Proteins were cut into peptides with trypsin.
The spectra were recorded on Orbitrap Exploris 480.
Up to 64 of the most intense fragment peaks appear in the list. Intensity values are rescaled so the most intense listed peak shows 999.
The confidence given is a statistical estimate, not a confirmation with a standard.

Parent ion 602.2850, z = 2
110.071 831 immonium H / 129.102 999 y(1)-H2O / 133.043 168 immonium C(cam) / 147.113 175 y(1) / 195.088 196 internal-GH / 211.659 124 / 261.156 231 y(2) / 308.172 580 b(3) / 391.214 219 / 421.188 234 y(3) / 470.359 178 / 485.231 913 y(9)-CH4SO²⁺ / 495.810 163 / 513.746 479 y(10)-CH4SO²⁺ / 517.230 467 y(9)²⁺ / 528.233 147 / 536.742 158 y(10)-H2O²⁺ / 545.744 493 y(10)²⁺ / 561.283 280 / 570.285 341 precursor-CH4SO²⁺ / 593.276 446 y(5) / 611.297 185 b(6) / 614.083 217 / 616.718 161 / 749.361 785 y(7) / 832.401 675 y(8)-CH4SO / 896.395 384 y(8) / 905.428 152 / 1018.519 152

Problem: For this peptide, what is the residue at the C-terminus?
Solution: Lysine, symbol K.

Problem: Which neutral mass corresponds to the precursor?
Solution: Neutral mass: 1202.555 Da; formula: (m/z − 1.00728) × 2.

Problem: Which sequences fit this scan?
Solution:
* IGHM[Oxidation]GVTAC[Carbamidomethyl]NK (confidence 99%)

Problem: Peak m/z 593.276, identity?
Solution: Assignment for m/z 593.276: y(5), i.e. the last 5 residues (TACNK), charge 1+.

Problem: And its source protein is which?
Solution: Alanine--glyoxylate aminotransferase 1 (AGX1, P43567), residues 355 to 365.

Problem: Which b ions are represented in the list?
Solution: b3 and b6.